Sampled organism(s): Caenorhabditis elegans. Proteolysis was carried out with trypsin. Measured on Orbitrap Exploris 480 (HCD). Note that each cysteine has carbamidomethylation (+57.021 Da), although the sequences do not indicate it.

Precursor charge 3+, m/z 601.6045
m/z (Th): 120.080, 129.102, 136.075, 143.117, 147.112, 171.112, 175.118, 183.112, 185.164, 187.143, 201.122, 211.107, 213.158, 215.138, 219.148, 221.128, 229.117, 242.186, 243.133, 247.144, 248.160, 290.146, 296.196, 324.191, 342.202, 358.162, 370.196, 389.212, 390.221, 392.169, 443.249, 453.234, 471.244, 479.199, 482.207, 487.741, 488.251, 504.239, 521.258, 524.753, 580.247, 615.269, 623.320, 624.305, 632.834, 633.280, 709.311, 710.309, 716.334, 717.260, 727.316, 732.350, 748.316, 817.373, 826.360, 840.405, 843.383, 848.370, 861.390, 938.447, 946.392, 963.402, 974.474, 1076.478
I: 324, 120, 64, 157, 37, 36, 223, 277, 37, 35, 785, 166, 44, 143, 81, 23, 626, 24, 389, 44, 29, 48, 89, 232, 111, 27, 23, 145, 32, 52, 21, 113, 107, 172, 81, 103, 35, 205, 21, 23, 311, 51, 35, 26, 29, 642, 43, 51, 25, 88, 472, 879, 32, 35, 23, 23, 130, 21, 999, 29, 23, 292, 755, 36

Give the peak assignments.
175.118: y1
392.169: y3
479.199: y4
580.247: y5
727.316: y6
840.405: y7
247.144: b2
848.370: b7
963.402: b8
482.207: b8++
1076.478: b9
709.311: y6-H2O
716.334: b6-H2O
946.392: b8-NH3
219.148: a2
120.080: imm(F)

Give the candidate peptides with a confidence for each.
  FVKDDENDIFTSGCR (prob. 99%)

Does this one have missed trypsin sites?
Yes, 1; the enzyme did not cut after K3.

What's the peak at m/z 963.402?
The annotation at m/z 963.402 is b8, which stands for the first 8 residues (FVKDDEND), charge 1+.